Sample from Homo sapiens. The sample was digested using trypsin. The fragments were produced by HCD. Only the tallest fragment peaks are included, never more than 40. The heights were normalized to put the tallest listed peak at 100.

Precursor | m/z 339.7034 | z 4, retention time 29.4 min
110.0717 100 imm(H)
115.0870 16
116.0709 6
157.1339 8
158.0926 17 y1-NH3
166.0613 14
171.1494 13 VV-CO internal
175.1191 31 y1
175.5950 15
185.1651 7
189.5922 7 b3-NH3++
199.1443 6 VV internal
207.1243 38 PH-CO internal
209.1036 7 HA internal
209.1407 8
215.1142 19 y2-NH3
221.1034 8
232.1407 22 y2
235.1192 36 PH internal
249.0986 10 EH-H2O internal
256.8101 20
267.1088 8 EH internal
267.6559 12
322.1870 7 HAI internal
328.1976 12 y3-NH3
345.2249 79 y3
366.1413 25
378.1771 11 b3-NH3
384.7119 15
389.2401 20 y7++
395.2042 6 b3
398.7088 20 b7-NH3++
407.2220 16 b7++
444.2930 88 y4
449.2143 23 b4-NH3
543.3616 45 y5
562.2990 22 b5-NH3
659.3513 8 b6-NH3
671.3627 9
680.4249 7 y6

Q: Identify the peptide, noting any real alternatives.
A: KEHAIPHVVLGR 99%

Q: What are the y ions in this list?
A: y1, y2, y3, y4, y5, y6 and y7.